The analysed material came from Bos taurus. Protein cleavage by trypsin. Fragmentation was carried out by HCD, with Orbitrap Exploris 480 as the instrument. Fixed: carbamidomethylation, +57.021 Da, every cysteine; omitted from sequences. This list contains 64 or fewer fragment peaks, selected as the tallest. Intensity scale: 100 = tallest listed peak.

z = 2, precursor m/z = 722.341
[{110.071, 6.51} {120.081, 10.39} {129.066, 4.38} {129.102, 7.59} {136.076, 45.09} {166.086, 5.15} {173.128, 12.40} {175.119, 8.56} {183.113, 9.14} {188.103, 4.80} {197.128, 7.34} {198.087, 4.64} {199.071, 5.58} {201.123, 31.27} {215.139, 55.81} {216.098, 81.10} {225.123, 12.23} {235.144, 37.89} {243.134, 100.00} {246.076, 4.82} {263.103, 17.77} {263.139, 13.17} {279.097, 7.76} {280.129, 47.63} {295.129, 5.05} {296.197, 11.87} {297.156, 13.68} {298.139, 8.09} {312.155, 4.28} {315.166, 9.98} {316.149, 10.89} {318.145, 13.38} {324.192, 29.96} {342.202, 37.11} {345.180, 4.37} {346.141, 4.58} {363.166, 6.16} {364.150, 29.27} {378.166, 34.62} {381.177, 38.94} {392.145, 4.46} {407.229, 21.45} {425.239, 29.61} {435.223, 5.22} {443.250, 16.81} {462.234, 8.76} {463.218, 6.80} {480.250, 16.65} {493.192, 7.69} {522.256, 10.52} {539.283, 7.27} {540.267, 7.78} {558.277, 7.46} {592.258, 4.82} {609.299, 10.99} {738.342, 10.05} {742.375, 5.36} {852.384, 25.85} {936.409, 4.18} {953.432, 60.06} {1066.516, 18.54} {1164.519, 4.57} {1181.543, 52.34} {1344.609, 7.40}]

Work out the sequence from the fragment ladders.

With a charge of 2+, the precursor at m/z 722.341 amounts to 1442.667 Da as a neutral molecule.

Reading the y ions from the C-terminus, with water plus a proton (19.018) as the start:
y1 175.119: +156.101 = R
y(n) 609.299: +434.180 = a gap, left open
y(n) 738.342: +129.043 = E
y(n) 852.384: +114.042 = N
y(n) 953.432: +101.048 = T
y(n) 1066.516: +113.084 = L/I
y(n) 1181.543: +115.027 = D
y(n) 1344.609: +163.066 = Y
Subtracting the last y ion from MH+: 99.07 = V

Reading from the N-terminal end, the b series starts at a proton (1.007):
b2 263.139: +262.132 = a gap consistent with V + Y
b3 378.166: +115.027 = D

These singly charged ions give only part of the sequence: VYDLTNE<434.180>R. Each L may be isoleucine.

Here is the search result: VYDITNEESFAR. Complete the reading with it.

434.180 = ESFA (calculated 434.180)
Whole peptide: calculated 1442.668 Da, measured 1442.667.

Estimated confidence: 99%
Ion assignments: {"y1": 175.119, "y5": 609.299, "y6": 738.342, "y7": 852.384, "y8": 953.432, "y9": 1066.516, "y10": 1181.543, "y11": 1344.609, "b2": 263.139, "b3": 378.166, "y8-NH3": 936.409, "y10-NH3": 1164.519, "a2": 235.144, "internal ESF-H2O": 346.141, "internal ESF": 364.150, "internal EESF": 493.192, "imm F": 120.081, "imm Y": 136.076}